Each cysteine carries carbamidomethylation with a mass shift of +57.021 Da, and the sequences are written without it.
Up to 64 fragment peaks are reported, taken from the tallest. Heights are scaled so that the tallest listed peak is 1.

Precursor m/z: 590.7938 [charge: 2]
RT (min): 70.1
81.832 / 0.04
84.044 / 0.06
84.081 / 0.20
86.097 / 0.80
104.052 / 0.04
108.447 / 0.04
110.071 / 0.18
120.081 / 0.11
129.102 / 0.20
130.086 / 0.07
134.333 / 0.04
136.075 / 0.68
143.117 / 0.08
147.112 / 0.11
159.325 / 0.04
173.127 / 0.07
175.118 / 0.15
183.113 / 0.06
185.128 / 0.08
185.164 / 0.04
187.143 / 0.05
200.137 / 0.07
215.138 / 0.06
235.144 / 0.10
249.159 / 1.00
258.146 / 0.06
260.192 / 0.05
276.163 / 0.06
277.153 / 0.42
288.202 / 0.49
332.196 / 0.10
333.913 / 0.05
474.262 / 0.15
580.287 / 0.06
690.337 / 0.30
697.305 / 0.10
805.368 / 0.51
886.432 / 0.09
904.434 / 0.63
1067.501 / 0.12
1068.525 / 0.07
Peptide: LYVDTDADLR (confidence 99%)
Monoisotopic mass: 1179.5772 Da
Mass error: -3.5 ppm
Explained intensity: 70%
Backbone bonds with an ion: 7 of 9
Protein: Uridine kinase (udk, A0ABM5LZF8)
Location: 129-138
Observed mass: 1179.573 Da
Fragment assignments:
m/z 86.097: imm L/I
m/z 136.075: imm Y
m/z 175.118: y1
m/z 249.159: a2
m/z 277.153: b2
m/z 288.202: y2
m/z 474.262: y4
m/z 690.337: y6
m/z 805.368: y7
m/z 886.432: y8-H2O
m/z 904.434: y8
m/z 1067.501: y9

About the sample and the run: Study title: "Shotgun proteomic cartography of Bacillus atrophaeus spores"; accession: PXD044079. The sample under study is from Bacillus atrophaeus ATCC 9372. Conditions of this sample: strain: ATCC 9372; material: spores; extract: SDS-PAGE single band, trypsin digest. Peptides were produced with trypsin as the protease. MS/MS acquired on Q Exactive HF.